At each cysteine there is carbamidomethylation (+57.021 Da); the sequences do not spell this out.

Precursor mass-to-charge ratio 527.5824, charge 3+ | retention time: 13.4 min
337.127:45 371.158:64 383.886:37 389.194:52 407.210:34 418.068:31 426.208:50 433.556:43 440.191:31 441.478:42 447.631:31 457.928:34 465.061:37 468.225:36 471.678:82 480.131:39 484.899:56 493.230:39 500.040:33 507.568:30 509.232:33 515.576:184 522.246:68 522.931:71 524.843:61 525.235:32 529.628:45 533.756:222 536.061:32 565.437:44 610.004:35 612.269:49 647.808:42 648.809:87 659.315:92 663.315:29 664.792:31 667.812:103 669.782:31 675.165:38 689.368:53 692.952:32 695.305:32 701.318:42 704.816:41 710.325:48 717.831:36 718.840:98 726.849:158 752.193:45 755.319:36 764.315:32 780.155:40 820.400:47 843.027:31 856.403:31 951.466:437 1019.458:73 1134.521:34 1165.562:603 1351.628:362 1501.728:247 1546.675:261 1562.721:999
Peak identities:
y9	1165.562
y7	951.466
y11	1351.628
y8²⁺	533.756
y12²⁺	726.849
y11-NH3²⁺	667.812
y12³⁺	484.899
y5	689.368
b6-H2O	612.269
y10²⁺	647.808
y12-H2O²⁺	717.831
y8-NH3²⁺	525.235
b12-NH3²⁺	695.305
Matches: {"QTGEVDFDKDRDR": "99%"}
Mods: none
Share of listed intensity explained: 36%
Cleavages seen: 7 of 12
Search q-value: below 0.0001
Observed mass: 1579.725 Da

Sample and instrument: Sample: Flavobacterium johnsoniae. Digestion enzyme: trypsin. Spectra were acquired on timsTOF Pro.